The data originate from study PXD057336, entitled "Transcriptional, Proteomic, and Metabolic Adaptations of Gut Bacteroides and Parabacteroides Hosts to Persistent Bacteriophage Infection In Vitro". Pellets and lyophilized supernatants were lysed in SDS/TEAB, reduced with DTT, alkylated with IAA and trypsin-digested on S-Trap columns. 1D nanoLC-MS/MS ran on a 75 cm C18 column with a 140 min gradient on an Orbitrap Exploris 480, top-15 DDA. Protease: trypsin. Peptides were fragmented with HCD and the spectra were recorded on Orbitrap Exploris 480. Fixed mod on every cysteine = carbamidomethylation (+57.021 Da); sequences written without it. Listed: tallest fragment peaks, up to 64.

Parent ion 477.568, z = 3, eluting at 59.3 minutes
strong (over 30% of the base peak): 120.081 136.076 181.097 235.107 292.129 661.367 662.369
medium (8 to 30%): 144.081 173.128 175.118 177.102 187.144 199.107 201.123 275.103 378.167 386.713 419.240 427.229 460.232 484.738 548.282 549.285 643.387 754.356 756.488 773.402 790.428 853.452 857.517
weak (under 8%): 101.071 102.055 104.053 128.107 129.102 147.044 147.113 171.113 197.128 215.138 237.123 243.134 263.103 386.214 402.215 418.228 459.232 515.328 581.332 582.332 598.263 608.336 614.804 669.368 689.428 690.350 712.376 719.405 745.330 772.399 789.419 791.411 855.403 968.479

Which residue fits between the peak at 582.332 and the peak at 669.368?
The gap equals 87.036 and corresponds to serine (S), which has a residue mass of 87.032.

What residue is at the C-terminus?
The residue is lysine (K).

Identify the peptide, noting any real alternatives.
{"DFSIDPSSGIQHK": "99%"}

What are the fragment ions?
101.07 [immonium Q], 120.08 [immonium F], 129.10 [y1-H2O], 147.11 [y1], 235.11 [a2], 263.10 [b2], 418.23 [y8-H2O++], 427.23 [y8++], 484.74 [y9++], 582.33 [y5], 669.37 [y6], 853.45 [y8], 968.48 [y9]

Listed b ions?
b2.

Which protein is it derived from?
Pullulanase (pulA, A0A6N2TBN0, Bacteroides intestinalis), residues 166 to 178 (shared; other genes: 1).

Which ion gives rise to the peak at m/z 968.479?
The m/z 968.479 peak is y9, meaning the last 9 residues (DPSSGIQHK), charge 1+.

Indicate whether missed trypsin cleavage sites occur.
Count: 0.